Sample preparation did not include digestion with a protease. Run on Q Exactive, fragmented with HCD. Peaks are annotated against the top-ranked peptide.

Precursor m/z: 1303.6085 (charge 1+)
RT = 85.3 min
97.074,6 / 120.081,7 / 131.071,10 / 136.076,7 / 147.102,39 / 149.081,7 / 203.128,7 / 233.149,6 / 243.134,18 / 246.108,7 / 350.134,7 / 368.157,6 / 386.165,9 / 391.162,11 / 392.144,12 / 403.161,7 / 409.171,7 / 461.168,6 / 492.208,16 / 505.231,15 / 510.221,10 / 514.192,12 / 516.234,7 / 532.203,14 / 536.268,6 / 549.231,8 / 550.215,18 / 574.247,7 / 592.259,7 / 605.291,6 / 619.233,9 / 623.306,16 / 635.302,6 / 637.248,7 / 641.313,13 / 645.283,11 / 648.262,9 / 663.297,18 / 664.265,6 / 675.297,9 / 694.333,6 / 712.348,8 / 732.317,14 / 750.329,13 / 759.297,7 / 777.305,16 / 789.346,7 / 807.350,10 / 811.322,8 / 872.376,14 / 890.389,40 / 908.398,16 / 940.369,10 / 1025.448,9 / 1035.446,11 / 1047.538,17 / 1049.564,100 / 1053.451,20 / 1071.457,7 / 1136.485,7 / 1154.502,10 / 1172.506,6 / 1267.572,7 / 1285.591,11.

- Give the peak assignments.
  233.149: y2, 641.313: y6, 712.348: y7, 243.134: b2, 505.231: b4, 592.259: b5, 663.297: b6, 750.329: b7, 807.350: b8, 908.398: b9, 1071.457: b10, 1172.506: b11, 623.306: y6-H2O, 694.333: y7-H2O, 645.283: b6-H2O, 732.317: b7-H2O, 789.346: b8-H2O, 890.389: b9-H2O, 1053.451: b10-H2O, 1154.502: b11-H2O, 635.302: a6, 1285.591: precursor-H2O, 246.108: SAS internal, 350.134: FDS internal, 392.144: EFD internal, 409.171: SGTY internal, 120.081: immonium F, 136.076: immonium Y

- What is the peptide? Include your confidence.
  IEFDSASGTYTL
Match confidence: confident, 99%
Other candidates: none

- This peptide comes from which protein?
  Dolichyl-diphosphooligosaccharide--protein glycosyltransferase subunit 2 (RPN2, P04844), residues 470 to 481.

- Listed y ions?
  y2, y6 and y7.